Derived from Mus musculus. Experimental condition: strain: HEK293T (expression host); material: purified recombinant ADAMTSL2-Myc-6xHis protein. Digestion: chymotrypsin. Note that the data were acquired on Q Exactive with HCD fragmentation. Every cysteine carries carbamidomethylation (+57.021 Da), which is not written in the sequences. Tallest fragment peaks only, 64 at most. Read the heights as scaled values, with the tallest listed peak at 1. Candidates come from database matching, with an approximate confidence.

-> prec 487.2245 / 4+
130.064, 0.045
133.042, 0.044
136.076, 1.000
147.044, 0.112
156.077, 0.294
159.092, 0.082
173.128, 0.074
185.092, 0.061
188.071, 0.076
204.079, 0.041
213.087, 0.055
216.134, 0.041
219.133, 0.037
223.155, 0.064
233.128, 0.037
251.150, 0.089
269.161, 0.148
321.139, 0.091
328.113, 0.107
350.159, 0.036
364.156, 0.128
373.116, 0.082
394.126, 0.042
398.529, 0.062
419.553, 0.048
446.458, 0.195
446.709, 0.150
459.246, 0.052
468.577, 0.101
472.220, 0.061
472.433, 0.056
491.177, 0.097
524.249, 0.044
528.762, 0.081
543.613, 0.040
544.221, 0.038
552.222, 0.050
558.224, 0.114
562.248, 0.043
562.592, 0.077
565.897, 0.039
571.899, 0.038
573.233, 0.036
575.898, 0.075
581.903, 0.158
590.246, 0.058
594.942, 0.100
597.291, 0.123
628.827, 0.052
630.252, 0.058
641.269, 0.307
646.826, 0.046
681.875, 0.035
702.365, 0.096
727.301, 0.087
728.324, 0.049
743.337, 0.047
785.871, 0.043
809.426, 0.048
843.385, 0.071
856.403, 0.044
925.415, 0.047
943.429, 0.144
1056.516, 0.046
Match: YPDDYVHISSKPCDLH
ID confidence: firm
Also possible: nothing close
Modifications: only the fixed ones
Precursor mass error: +0.7 ppm
Protein: ADAMTS-like protein 2 (Adamtsl2, Q7TSK7)
Protein positions: 136-151
Taxon: Mus musculus
Precursor neutral mass: 1944.869 Da
Stretches of unproven order: S10-K11, C13-D14
Fragment annotation:
130.064, 0.045 "?"
133.042, 0.044 "imm(C(cam))"
136.076, 1.000 "imm(Y)"
147.044, 0.112 "?"
156.077, 0.294 "y1"
159.092, 0.082 "?"
173.128, 0.074 "?"
185.092, 0.061 "internal PD-CO"
188.071, 0.076 "?"
204.079, 0.041 "?"
213.087, 0.055 "internal PD"
216.134, 0.041 "internal SK"
219.133, 0.037 "?"
223.155, 0.064 "?"
233.128, 0.037 "a2"
251.150, 0.089 "y2-H2O"
269.161, 0.148 "y2"
321.139, 0.091 "y5++"
328.113, 0.107 "internal PDD"
350.159, 0.036 "?"
364.156, 0.128 "?"
373.116, 0.082 "internal PCD"
394.126, 0.042 "internal DDY"
398.529, 0.062 "y10+++"
419.553, 0.048 "?"
446.458, 0.195 "y15++++"
446.709, 0.150 "y15++++ M+1"
459.246, 0.052 "?"
468.577, 0.101 "?"
472.220, 0.061 "y8++"
472.433, 0.056 "?"
491.177, 0.097 "b4"
524.249, 0.044 "y13+++"
528.762, 0.081 "y9++"
543.613, 0.040 "?"
544.221, 0.038 "y4"
552.222, 0.050 "?"
558.224, 0.114 "?"
562.248, 0.043 "?"
562.592, 0.077 "y14+++"
565.897, 0.039 "?"
571.899, 0.038 "?"
573.233, 0.036 "?"
575.898, 0.075 "?"
581.903, 0.158 "?"
590.246, 0.058 "internal PDDYV"
594.942, 0.100 "y15+++"
597.291, 0.123 "y10++"
628.827, 0.052 "?"
630.252, 0.058 "?"
641.269, 0.307 "y5"
646.826, 0.046 "y11++"
681.875, 0.035 "?"
702.365, 0.096 "?"
727.301, 0.087 "internal PDDYVH"
728.324, 0.049 "?"
743.337, 0.047 "?"
785.871, 0.043 "y13++"
809.426, 0.048 "?"
843.385, 0.071 "y14++"
856.403, 0.044 "y7"
925.415, 0.047 "y8-H2O"
943.429, 0.144 "y8"
1056.516, 0.046 "y9"